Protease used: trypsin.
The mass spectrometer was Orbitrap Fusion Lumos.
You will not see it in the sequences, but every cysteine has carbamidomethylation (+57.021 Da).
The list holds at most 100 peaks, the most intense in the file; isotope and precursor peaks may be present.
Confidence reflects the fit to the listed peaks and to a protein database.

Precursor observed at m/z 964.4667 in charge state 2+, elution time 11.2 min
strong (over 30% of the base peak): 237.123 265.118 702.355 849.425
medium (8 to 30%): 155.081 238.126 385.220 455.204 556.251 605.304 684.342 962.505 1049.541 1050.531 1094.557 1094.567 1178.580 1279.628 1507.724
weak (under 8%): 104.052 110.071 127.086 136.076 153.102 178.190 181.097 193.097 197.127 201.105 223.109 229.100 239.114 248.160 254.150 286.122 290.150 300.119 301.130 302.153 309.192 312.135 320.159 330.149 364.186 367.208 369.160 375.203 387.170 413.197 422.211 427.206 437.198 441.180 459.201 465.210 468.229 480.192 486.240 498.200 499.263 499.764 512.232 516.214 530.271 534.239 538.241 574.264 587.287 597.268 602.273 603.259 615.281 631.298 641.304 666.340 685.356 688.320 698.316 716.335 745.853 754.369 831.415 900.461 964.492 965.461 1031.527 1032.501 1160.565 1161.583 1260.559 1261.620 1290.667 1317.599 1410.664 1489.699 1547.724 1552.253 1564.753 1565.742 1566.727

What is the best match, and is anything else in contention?
TYVGPMTESLFPGYHTK
Certainty: confident

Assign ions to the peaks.
104.052 = M immonium; 110.071 = H immonium; 127.086 = GP-CO internal; 136.076 = Y immonium; 155.081 = GP internal; 201.105 = PM-CO internal; 229.100 = PM internal; 237.123 = a2+; 238.126 = a2+ isotope; 239.114 = HT internal; 248.160 = y2+; 254.150 = VGP internal; 265.118 = b2+; 286.122 = GPM internal; 301.130 = YH internal; 312.135 = PMT-H2O internal; 320.159 = YVG internal; 330.149 = PMT internal; 364.186 = b3+; 367.208 = y3-H2O+; 385.220 = y3+; 387.170 = GPMT internal; 455.204 = PGYH internal; 459.201 = GYHT internal; 465.210 = FPGY internal; 530.271 = y4-H2O+; 556.251 = PGYHT internal; 587.287 = y5-H2O+; 605.304 = y5+; 631.298 = b6-H2O+; 684.342 = y6-H2O+; 702.355 = y6+; 745.853 = y13-NH3++; 754.369 = y13++; 831.415 = y7-H2O+; 849.425 = y7+; 962.505 = y8+; 1031.527 = y9-H2O+; 1032.501 = y9-NH3+; 1049.541 = y9+; 1160.565 = y10-H2O+; 1178.580 = y10+; 1261.620 = y11-H2O+; 1279.628 = y11+; 1410.664 = y12+; 1489.699 = y13-H2O+; 1507.724 = y13+; 1547.724 = y14-NH3+; 1564.753 = y14+

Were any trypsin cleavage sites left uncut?
No missed cleavages.

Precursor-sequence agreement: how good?
The expected m/z is 964.4666, making the error +0.1 ppm.

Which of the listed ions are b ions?
b2 and b3.

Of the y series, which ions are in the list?
y2, y3, y5, y6, y7, y8, y9, y10, y11, y12, y13 and y14.